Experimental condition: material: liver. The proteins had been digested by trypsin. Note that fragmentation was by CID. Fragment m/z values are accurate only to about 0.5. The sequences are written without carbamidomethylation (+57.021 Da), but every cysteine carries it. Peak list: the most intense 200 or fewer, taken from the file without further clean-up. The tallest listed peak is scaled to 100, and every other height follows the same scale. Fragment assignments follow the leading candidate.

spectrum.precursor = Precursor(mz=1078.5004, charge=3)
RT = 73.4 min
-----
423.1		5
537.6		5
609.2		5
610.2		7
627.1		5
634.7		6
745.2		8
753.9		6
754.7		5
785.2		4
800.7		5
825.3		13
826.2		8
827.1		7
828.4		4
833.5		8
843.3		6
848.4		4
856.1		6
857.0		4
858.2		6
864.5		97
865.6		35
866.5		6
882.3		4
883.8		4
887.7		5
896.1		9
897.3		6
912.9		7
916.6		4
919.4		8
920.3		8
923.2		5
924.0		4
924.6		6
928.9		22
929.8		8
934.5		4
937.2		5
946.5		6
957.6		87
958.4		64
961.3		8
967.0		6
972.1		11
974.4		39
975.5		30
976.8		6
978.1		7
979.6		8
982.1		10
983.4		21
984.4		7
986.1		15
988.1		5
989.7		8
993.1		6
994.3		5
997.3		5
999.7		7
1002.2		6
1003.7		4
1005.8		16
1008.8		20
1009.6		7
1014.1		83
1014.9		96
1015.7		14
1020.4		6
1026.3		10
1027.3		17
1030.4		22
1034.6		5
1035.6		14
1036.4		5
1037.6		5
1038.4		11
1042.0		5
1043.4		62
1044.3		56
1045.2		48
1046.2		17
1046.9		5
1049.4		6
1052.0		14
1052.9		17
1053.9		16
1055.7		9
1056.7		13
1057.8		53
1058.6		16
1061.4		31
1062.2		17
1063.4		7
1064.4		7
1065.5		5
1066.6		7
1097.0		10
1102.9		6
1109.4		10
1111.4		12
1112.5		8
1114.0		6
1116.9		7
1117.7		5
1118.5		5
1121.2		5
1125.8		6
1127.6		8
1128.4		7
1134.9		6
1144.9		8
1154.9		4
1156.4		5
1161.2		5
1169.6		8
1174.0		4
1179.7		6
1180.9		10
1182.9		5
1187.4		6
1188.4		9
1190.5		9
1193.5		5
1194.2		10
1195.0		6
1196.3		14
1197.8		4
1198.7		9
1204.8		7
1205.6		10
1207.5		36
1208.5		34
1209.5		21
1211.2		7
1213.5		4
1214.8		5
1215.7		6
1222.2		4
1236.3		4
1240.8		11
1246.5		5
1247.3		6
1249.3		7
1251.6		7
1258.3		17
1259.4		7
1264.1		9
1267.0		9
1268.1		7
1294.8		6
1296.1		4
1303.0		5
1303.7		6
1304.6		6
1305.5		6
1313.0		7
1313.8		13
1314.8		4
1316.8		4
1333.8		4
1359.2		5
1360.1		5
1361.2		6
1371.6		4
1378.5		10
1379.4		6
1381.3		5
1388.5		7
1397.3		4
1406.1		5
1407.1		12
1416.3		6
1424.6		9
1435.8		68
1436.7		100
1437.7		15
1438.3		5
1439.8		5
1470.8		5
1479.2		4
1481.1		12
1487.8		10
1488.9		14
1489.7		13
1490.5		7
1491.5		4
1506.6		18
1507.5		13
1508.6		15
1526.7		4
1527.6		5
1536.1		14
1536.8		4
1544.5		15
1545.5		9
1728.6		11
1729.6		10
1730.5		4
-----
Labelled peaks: 423.1 y3, 609.2 y4, 825.3 y6, 896.1 y7, 983.4 y8, 1111.4 y9, 1258.3 y10, 864.5 y14²⁺, 928.9 y15²⁺, 1014.1 y17²⁺, 1188.4 y20²⁺, 858.2 b7, 1207.5 b10, 1378.5 b12, 1506.6 b13, 1169.6 b20²⁺, 1487.8 b25²⁺, 1544.5 b26²⁺, 1190.5 b10-NH3, 979.6 b17-H2O²⁺, 1052.9 b18-H2O²⁺, 826.2 y6 13C, 897.3 y7 13C, 984.4 y8 13C, 1112.5 y9 13C, 1208.5 b10 13C, 1259.4 y10 13C, 1379.4 b12 13C, 1507.5 b13 13C
Candidate peptides:
1. CNLEIIDHIVGNQPDQEM[Oxidation]QSASEWYLK (confidence 90%)
Explained intensity: 21%; Bond coverage: 13 of 26; Stretches of unproven order: C1-D7, H8-V10, G11-N12, P14-E17, S22-E23